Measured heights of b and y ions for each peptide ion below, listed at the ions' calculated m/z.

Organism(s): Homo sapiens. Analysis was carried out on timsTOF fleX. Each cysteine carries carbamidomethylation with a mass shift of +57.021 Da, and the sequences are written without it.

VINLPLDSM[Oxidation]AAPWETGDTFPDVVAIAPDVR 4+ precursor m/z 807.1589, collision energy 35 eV
1. 274.187/1000 = y(2)
2. 327.203/232 = b(3)
3. 440.287/404 = b(4)
4. 486.267/768 = y(4)
5. 537.340/227 = b(5)
6. 557.304/313 = y(5)
7. 576.325/510 = y(11)^2
8. 650.424/510 = b(6)
9. 670.388/576 = y(6)
10. 741.425/712 = y(7)
11. 765.451/227 = b(7)
12. 836.931/359 = y(16)^2
13. 840.494/565 = y(8)
14. 852.483/252 = b(8)
15. 939.562/354 = y(9)
16. 999.518/298 = b(9)
17. 1043.018/980 = y(19)^2
18. 1054.589/293 = y(10)
19. 1070.555/541 = b(10)
20. 1141.592/232 = b(11)
21. 1151.642/151 = y(11)

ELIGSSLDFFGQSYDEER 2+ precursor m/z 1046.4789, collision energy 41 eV
1. 356.218/571 = b(3)
2. 433.204/1000 = y(3)
3. 500.271/452 = b(5)
4. 548.231/655 = y(4)
5. 587.304/440 = b(6)
6. 700.388/774 = b(7)
7. 798.326/571 = y(6)
8. 815.415/464 = b(8)
9. 983.406/893 = y(8)
10. 1130.475/333 = y(9)
11. 1277.543/655 = y(10)
12. 1381.663/298 = b(13)
13. 1592.686/119 = y(13)

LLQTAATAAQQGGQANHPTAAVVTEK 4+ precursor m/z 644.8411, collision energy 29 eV
1. 456.282/293 = b(4)
2. 476.271/457 = y(4)
3. 527.319/164 = b(5)
4. 583.812/561 = y(11)^2
5. 598.356/328 = b(6)
6. 619.330/362 = y(12)^2
7. 646.377/250 = y(6)
8. 699.404/43 = b(7)
9. 711.870/427 = y(14)^2
10. 740.381/1000 = y(15)^2
11. 770.441/254 = b(8)
12. 804.410/388 = y(16)^2
13. 841.478/125 = b(9)
14. 868.440/401 = y(17)^2
15. 915.515/220 = y(9)
16. 939.477/487 = y(19)^2

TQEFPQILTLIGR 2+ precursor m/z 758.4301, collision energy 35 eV
1. 230.114/337 = b(2)
2. 345.224/285 = y(3)
3. 359.156/1000 = b(3)
4. 506.225/564 = b(4)
5. 559.356/395 = y(5)
6. 672.440/668 = y(6)
7. 785.524/326 = y(7)
8. 844.420/360 = b(7)
9. 913.583/453 = y(8)
10. 957.504/308 = b(8)
11. 1010.636/576 = y(9)
12. 1157.704/128 = y(10)
13. 1171.636/471 = b(10)
14. 1284.720/320 = b(11)
15. 1286.747/134 = y(11)

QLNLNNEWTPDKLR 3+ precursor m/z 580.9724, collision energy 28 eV
1. 314.692/931 = y(5)^2
2. 531.325/713 = y(4)
3. 579.799/822 = y(9)^2
4. 583.320/881 = b(5)
5. 628.378/1000 = y(5)
6. 636.820/752 = y(10)^2
7. 693.362/713 = y(11)^2
8. 697.363/762 = b(6)
9. 729.425/525 = y(6)
10. 750.384/356 = y(12)^2
11. 826.405/327 = b(7)
12. 915.505/683 = y(7)
13. 1012.485/99 = b(8)

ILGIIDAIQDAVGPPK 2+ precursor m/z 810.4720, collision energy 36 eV
1. 284.197/592 = b(3)
2. 341.218/379 = y(3)
3. 397.281/580 = b(4)
4. 398.240/574 = y(4)
5. 497.308/698 = y(5)
6. 510.365/355 = b(5)
7. 568.345/166 = y(6)
8. 625.392/260 = b(6)
9. 683.372/302 = y(7)
10. 696.429/787 = b(7)
11. 809.513/361 = b(8)
12. 811.431/1000 = y(8)
13. 924.515/479 = y(9)
14. 937.572/136 = b(9)
15. 995.552/272 = y(10)
16. 1052.599/260 = b(10)
17. 1110.579/367 = y(11)
18. 1123.636/260 = b(11)
19. 1222.704/207 = b(12)
20. 1223.663/509 = y(12)
21. 1279.726/385 = b(13)
22. 1393.769/136 = y(14)

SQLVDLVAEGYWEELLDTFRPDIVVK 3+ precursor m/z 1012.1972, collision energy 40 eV
1. 329.182/957 = b(3)
2. 345.250/678 = y(3)
3. 428.250/678 = b(4)
4. 543.277/522 = b(5)
5. 595.332/904 = y(10)^2
6. 656.361/617 = b(6)
7. 755.430/687 = b(7)
8. 772.938/705 = y(13)^2
9. 826.467/487 = b(8)
10. 930.499/644 = y(15)^2
11. 955.509/957 = b(9)
12. 1012.030/635 = y(16)^2
13. 1012.531/1000 = b(10)
14. 1040.541/722 = y(17)^2
15. 1105.062/557 = y(18)^2
16. 1140.581/609 = y(19)^2
17. 1175.594/409 = b(11)
18. 1190.115/635 = y(20)^2
19. 1246.657/374 = y(21)^2
20. 1304.171/452 = y(22)^2
21. 1345.671/96 = b(23)^2
22. 1353.705/113 = y(23)^2
23. 1410.247/965 = y(24)^2

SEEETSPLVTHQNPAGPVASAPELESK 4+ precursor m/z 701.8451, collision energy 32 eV
1. 387.206/516 = y(7)^2
2. 430.722/344 = y(8)^2
3. 466.240/326 = y(9)^2
4. 475.167/240 = b(4)
5. 476.271/502 = y(4)
6. 564.301/351 = y(11)^2
7. 576.215/380 = b(5)
8. 592.812/423 = y(12)^2
9. 605.314/240 = y(5)
10. 663.247/287 = b(6)
11. 676.856/505 = y(14)^2
12. 702.367/1000 = y(6)
13. 726.834/337 = b(13)^2
14. 773.404/265 = y(7)
15. 797.907/211 = y(16)^2
16. 810.879/577 = b(15)^2
17. 839.389/244 = b(16)^2
18. 860.436/355 = y(8)
19. 866.437/376 = y(17)^2
20. 873.384/143 = b(8)
21. 931.473/405 = y(9)
22. 966.495/93 = y(19)^2
23. 972.969/244 = b(19)^2
24. 1030.542/179 = y(10)
25. 1071.563/104 = y(21)^2
26. 1127.594/129 = y(11)
27. 1184.616/258 = y(12)
28. 1452.660/161 = b(13)
29. 1677.771/229 = b(16)

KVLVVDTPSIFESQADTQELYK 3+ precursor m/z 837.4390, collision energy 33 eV
1. 310.176/727 = y(2)
2. 423.260/453 = y(3)
3. 440.323/201 = b(4)
4. 539.392/460 = b(5)
5. 552.303/309 = y(4)
6. 591.786/741 = y(10)^2
7. 654.419/223 = b(6)
8. 656.307/655 = y(11)^2
9. 664.877/1000 = b(12)^2
10. 680.361/468 = y(5)
11. 708.393/647 = b(13)^2
12. 729.841/324 = y(12)^2
13. 755.466/309 = b(7)
14. 772.422/921 = b(14)^2
15. 781.409/410 = y(6)
16. 807.940/798 = b(15)^2
17. 865.454/468 = b(16)^2
18. 896.436/388 = y(7)
19. 915.978/482 = b(17)^2
20. 939.551/453 = b(9)
21. 967.473/194 = y(8)
22. 1035.997/317 = y(18)^2
23. 1044.528/576 = b(19)^2
24. 1052.635/604 = b(10)
25. 1095.532/187 = y(9)
26. 1101.070/640 = b(20)^2
27. 1182.564/647 = y(10)
28. 1182.602/446 = b(21)^2
29. 1199.703/532 = b(11)
30. 1328.746/353 = b(12)

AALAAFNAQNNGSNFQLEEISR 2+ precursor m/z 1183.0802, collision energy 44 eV
1. 398.240/688 = b(5)
2. 545.308/797 = b(6)
3. 633.320/469 = y(5)
4. 659.351/719 = b(7)
5. 746.404/812 = y(6)
6. 858.447/750 = b(9)
7. 1021.531/1000 = y(8)
8. 1222.606/406 = y(10)

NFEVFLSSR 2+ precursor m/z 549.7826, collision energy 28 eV
1. 262.119/479 = b(2)
2. 349.183/286 = y(3)
3. 391.161/281 = b(3)
4. 462.267/365 = y(4)
5. 490.230/580 = b(4)
6. 609.336/1000 = y(5)
7. 637.298/412 = b(5)
8. 708.404/597 = y(6)
9. 750.382/189 = b(6)
10. 837.414/252 = b(7)
11. 837.446/899 = y(7)
12. 984.515/281 = y(8)

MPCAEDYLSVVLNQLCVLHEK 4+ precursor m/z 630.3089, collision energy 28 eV
1. 276.155/96 = y(2)
2. 389.131/13 = b(3)
3. 413.214/256 = y(3)
4. 449.744/174 = y(7)^2
5. 460.168/70 = b(4)
6. 513.774/97 = y(8)^2
7. 526.298/156 = y(4)
8. 570.795/173 = y(9)^2
9. 589.211/88 = b(5)
10. 625.367/107 = y(5)
11. 627.337/336 = y(10)^2
12. 676.871/953 = y(11)^2
13. 704.238/633 = b(6)
14. 726.406/581 = y(12)^2
15. 769.922/904 = y(13)^2
16. 785.397/363 = y(6)
17. 826.464/99 = y(14)^2
18. 867.301/1000 = b(7)
19. 898.482/375 = y(7)
20. 907.995/100 = y(15)^2
21. 980.385/193 = b(8)
22. 1026.540/178 = y(8)
23. 1067.417/137 = b(9)
24. 1140.583/97 = y(9)
25. 1166.486/103 = b(10)
26. 1253.667/34 = y(10)
27. 1265.554/35 = b(11)
28. 1352.735/125 = y(11)

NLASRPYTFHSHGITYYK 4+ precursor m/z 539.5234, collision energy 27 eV
1. 228.134/306 = b(2)
2. 237.123/119 = y(3)^2
3. 310.176/333 = y(2)
4. 441.229/1000 = y(7)^2
5. 473.239/373 = y(3)
6. 484.745/492 = y(8)^2
7. 542.305/353 = b(5)
8. 553.275/560 = y(9)^2
9. 574.287/694 = y(4)
10. 594.301/381 = b(10)^2
11. 626.809/357 = y(10)^2
12. 677.333/310 = y(11)^2
13. 687.371/270 = y(5)
14. 706.347/175 = b(12)^2
15. 734.858/222 = b(13)^2
16. 744.393/433 = y(6)
17. 791.400/409 = b(14)^2
18. 807.391/202 = y(13)^2
19. 841.924/274 = b(15)^2
20. 881.452/262 = y(7)
21. 885.442/377 = y(14)^2
22. 903.468/99 = b(8)
23. 968.484/333 = y(8)